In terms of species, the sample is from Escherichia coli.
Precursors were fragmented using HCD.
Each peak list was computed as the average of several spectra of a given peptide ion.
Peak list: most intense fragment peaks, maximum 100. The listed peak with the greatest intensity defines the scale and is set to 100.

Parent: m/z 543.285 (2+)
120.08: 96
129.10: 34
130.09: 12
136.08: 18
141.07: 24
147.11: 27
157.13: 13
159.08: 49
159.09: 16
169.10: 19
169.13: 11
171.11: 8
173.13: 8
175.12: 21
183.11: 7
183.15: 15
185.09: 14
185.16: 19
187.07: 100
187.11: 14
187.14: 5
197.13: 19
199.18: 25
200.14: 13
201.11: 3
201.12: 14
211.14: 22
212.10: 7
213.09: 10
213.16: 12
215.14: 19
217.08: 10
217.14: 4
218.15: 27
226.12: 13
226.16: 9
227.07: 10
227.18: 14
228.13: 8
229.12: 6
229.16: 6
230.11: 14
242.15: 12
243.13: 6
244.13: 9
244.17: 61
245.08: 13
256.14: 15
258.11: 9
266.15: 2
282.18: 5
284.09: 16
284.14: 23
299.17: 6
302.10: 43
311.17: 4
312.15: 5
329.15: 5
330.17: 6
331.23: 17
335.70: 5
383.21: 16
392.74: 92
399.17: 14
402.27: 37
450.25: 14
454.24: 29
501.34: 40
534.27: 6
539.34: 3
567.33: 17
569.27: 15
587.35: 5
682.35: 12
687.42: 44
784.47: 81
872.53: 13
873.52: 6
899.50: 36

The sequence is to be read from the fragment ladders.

The precursor m/z of 543.285 at charge 2+ translates to a neutral mass of 1084.555 Da.

We read the y series from the C-terminus, starting from water plus a proton (19.018):
y1 147.11: +128.09 = K
y2 218.15: +71.04 = A
y3 331.23: +113.08 = L/I
y4 402.27: +71.04 = A
y5 501.34: +99.07 = V
y6 687.42: +186.08 = W
y7 784.47: +97.05 = P
y8 899.50: +115.03 = D
MH+ exceeds the last y ion by 186.06, corresponding to maybe W, or A + D, or E + G; order not shown

b ions, from the N-terminus, starting at a proton (1.007):
b ion 187.07: +186.06 = maybe W, or A + D, or E + G; order not shown
b ion 302.10: +115.03 = D

These singly charged ions give only part of the sequence: [gap 186.06]DPWVALAK. Read L as L or I.

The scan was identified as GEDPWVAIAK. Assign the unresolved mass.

GE weighs 186.064, for the gap of 186.06.
The whole peptide comes to 1084.555 Da, against 1084.555 measured.

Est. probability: 99%
Peak assignments:
  187.07 b2
  392.74 y7++
  784.47 y7
  159.08 a2
  687.42 y6
  302.10 b3
  501.34 y5
  402.27 y4
  899.50 y8
  129.10 y1-H2O
  454.24 int. PWVA
  218.15 y2
  147.11 y1
  284.14 int. PW
  567.33 int. PWVAI
  331.23 y3
  284.09 b3-H2O
  159.09 Imm-W
  383.21 int. PWV
  256.14 int. PW-CO
  399.17 int. DPW
  185.09 int. DP-CO
  450.25 y8++
  201.12 y2-NH3
  245.08 int. ED
  200.14 y2-H2O
  130.09 y1-NH3
  227.07 int. ED-H2O
  213.09 int. DP
  217.08 int. ED-CO
  171.11 int. VA
  335.70 y6-NH3++